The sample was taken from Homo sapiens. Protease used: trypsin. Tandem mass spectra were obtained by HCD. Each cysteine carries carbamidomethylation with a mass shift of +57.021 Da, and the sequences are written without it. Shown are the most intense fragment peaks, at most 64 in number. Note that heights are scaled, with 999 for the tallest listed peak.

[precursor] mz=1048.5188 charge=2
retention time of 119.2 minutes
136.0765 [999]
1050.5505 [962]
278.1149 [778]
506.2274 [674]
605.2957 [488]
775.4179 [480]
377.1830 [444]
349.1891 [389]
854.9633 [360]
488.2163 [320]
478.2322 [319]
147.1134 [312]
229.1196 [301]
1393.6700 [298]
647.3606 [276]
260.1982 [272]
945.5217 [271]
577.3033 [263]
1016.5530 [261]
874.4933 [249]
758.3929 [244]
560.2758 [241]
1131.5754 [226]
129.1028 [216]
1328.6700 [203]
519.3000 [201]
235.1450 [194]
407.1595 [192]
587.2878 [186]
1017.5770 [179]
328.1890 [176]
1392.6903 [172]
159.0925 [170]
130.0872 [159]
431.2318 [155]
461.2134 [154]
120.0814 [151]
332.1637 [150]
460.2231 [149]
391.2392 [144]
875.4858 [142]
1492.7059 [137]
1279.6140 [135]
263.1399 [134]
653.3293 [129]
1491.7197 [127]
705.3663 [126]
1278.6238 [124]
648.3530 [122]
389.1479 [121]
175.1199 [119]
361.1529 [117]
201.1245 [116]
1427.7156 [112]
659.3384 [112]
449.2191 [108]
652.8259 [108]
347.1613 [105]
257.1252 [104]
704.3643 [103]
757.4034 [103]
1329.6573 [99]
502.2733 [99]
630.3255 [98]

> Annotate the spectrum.
y(1)-H2O: 129.1028
y(1)-NH3: 130.0872
immonium Y: 136.0765
y(1): 147.1134
internal-VE-CO: 201.1245
internal-VE: 229.1196
internal-YV-CO: 235.1450
internal-QQ: 257.1252
y(2): 260.1982
internal-YV: 263.1399
b(3): 278.1149
internal-VEV: 328.1890
a(4): 349.1891
internal-VNM(ox): 361.1529
b(4): 377.1830
y(3): 391.2392
internal-VVNM(ox): 460.2231
a(5): 478.2322
b(5)-H2O: 488.2163
y(4)-NH3: 502.2733
b(5): 506.2274
y(4): 519.3000
a(6): 577.3033
b(6)-H2O: 587.2878
b(6): 605.2957
y(5)-NH3: 630.3255
y(5): 647.3606
b(7): 704.3643
y(6)-NH3: 758.3929
y(6): 775.4179
y(7): 874.4933
y(8): 945.5217
y(9): 1016.5530
y(11): 1278.6238
y(12)-CH4SO: 1328.6700

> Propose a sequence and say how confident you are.
GGYVEVVNM(ox)DAAVQQQMLK (confidence 0.99)

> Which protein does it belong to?
Alanine aminotransferase 1 (GPT, P24298), residues 324 to 342.

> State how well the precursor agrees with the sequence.
m/z (calc) = 1048.5112; error = +7.3 ppm.

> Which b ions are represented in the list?
b3, b4, b5, b6 and b7.

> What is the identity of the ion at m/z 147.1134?
The peak at m/z 147.1134 is y(1): the last residue (K), charge 1+.